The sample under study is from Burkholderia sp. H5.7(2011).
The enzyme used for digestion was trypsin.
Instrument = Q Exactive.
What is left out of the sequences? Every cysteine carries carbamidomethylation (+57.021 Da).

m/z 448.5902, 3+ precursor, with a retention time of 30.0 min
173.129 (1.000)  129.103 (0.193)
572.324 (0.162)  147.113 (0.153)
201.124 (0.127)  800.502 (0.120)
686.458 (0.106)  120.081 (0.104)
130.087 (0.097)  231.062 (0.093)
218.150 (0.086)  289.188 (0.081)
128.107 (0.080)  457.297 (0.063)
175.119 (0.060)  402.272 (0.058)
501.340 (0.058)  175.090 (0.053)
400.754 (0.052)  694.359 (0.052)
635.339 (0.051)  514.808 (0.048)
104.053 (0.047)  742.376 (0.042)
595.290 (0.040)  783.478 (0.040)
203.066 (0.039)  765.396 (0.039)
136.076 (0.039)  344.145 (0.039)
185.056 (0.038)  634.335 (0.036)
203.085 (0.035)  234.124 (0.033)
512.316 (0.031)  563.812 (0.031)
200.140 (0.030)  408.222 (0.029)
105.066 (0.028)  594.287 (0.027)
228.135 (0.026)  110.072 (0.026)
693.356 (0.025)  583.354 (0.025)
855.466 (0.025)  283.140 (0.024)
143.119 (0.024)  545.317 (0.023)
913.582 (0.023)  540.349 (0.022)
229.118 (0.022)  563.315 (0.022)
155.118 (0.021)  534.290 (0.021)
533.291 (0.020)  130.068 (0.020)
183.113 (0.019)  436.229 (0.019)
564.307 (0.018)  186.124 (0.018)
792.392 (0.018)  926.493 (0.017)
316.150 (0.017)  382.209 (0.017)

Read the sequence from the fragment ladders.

The precursor ion (m/z 448.5902, charge 3+) has a neutral mass of 1342.749 Da.

y ladder as read from the C-terminus, with water plus a proton (19.018) as the base:
y1 147.113: +128.095 = K
y2 218.150: +71.037 = A
y3 289.188: +71.038 = A
y4 402.272: +113.084 = L/I
y5 501.340: +99.068 = V
y7 686.458: +185.118 = a mass that would fit G + K
y8 800.502: +114.044 = N
y9 913.582: +113.080 = L/I
Delta (MH+ - last y): 430.17 = a stretch that the mass alone does not identify

b-ion series, N-terminus onward, starting at 1.007 (a proton):
b2 201.124: +200.117 = a mass that would fit L/I + S, or T + V
b3 316.150: +115.026 = D

The complement of y 913.582 lies 115.03 from b 316.150: D

Putting the steps together: [200.117]DDLN[185.118]VLAAK. This is not a full sequence. Read L as L or I.

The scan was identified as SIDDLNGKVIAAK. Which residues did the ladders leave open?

200.117: SI, 200.116 by calculation
185.118: GK, 185.116 by calculation
The peptide's calculated mass is 1342.746 Da.

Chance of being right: 99%
Fragment assignments: 147.113 y1 +K, 218.150 y2 +A, 289.188 y3 +A, 402.272 y4 +I, 501.340 y5 +V, 686.458 y7 +GK, 800.502 y8 +N, 400.754 y8^2, 913.582 y9 +L, 457.297 y9^2, 514.808 y10^2 +D, 572.324 y11^2 +D, 201.124 b2 +SI, 316.150 b3 +D, 563.812 b11^2, 129.103 y1-H2O, 130.087 y1-NH3, 200.140 y2-H2O, 783.478 y8-NH3, 563.315 y11-H2O^2, 183.113 b2-H2O, 173.129 a2, 186.124 int(GK), 203.066 int(DD-CO), 228.135 int(LN), 229.118 int(ID), 231.062 int(DD), 344.145 int(IDD)